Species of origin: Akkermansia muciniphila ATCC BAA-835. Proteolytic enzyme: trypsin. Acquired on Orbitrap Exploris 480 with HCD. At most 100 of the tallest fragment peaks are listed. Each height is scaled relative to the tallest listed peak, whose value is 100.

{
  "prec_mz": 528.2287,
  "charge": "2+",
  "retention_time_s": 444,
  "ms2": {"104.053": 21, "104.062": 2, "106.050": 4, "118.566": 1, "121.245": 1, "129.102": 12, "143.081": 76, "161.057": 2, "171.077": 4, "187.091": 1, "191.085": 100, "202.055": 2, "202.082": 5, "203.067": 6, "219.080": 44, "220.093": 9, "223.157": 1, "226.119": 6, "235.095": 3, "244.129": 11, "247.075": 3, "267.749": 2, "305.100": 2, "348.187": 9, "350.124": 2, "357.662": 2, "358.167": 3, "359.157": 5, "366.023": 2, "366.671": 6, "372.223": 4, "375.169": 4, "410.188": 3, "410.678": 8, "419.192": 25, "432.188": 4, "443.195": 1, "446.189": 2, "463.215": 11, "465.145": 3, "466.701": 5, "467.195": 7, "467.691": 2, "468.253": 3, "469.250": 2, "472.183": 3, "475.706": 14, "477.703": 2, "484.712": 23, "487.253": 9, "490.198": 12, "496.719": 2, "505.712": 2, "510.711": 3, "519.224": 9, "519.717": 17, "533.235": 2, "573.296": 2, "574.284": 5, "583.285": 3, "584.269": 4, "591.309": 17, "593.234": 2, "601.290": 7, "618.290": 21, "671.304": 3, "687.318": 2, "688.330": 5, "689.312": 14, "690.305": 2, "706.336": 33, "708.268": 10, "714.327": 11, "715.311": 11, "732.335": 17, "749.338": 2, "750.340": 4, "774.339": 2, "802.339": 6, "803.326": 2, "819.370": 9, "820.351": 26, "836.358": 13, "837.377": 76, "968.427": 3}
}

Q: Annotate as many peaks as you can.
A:
106.050,y1
220.093,y2
348.187,y3
463.215,y4
591.309,y5
706.336,y6
837.377,y7
419.192,y7++
484.712,y8++
219.080,b2
350.124,b3
465.145,b4
708.268,b6
836.358,b7
475.706,b8++
202.082,y2-H2O
203.067,y2-NH3
446.189,y4-NH3
573.296,y5-H2O
574.284,y5-NH3
688.330,y6-H2O
689.312,y6-NH3
819.370,y7-H2O
820.351,y7-NH3
410.188,y7-H2O++
410.678,y7-NH3++
466.701,b8-H2O++
467.195,b8-NH3++
191.085,a2
519.224,parent-H2O++
519.717,parent-NH3++
244.129,int DK
247.075,int MD
359.157,int DKD
372.223,int KDK
375.169,int MDK
487.253,int DKDK
490.198,int MDKD
104.053,M immonium

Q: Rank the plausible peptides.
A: SMMDKDKNS, probability 99%